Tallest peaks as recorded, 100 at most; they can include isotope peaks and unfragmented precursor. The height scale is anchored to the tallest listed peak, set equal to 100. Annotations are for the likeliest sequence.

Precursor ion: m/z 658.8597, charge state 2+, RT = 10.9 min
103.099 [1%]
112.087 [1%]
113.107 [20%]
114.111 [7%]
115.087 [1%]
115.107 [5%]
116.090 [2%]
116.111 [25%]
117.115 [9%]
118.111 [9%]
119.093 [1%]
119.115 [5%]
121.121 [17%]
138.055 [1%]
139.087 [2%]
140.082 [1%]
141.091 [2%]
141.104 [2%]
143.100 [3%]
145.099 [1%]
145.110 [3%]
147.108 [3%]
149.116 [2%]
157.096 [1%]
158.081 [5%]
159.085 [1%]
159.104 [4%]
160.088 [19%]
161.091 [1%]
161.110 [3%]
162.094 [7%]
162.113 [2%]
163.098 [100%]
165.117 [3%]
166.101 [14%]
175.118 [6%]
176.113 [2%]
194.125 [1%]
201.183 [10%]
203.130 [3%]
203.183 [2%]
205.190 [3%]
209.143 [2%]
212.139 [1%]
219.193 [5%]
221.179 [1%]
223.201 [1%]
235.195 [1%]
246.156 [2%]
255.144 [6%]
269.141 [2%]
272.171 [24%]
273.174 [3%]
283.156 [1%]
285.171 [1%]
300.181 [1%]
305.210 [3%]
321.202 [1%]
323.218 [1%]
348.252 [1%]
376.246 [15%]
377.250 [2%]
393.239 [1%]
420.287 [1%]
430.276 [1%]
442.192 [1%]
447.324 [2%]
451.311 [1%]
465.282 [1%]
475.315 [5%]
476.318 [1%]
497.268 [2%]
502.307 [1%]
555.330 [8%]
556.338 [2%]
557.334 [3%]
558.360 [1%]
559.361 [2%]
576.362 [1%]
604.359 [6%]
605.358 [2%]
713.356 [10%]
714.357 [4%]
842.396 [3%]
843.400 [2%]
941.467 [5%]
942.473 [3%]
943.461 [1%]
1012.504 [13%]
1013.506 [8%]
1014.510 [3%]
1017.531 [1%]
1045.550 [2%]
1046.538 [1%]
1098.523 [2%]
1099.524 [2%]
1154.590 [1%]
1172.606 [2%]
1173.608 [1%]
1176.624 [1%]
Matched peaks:
175.118	y1
272.171	y2
713.356	y7
842.396	y8
941.467	y9
376.246	b1
475.315	b2
604.359	b3
1045.550	b8
255.144	y2-17
348.252	a1
447.324	a2
576.362	a3
442.192	int. PASGE
112.087	immonium R-17
305.210	intact tag
113.107	reporter ion
114.111	reporter ion
115.107	reporter ion
116.111	reporter ion
117.115	reporter ion
118.111	reporter ion
119.115	reporter ion
121.121	reporter ion
273.174	y2 13C
377.250	b1 13C
476.318	b2 13C
605.358	b3 13C
714.357	y7 13C
843.400	y8 13C
942.473	y9 13C
Best candidate: (+304.21)-AVEPASGEPR - 0.99
Elemental formula: C49[13C]7H93N16[15N]O19; Theoretical neutral mass: 1315.7039 Da; Bonds covered: 5 of 9

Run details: The biological source of the sample is Acanthochromis polyacanthus. The sample: material: whole brain; time: juvenile, 5 weeks old; extract: protein, tryptic peptides, SCX fractionated; mixed channels: control and elevated CO2 (short-term, long-term, inter-generational) for sensitive and tolerant parental phenotypes. enzyme=trypsin. Analysis was carried out on Q Exactive HF.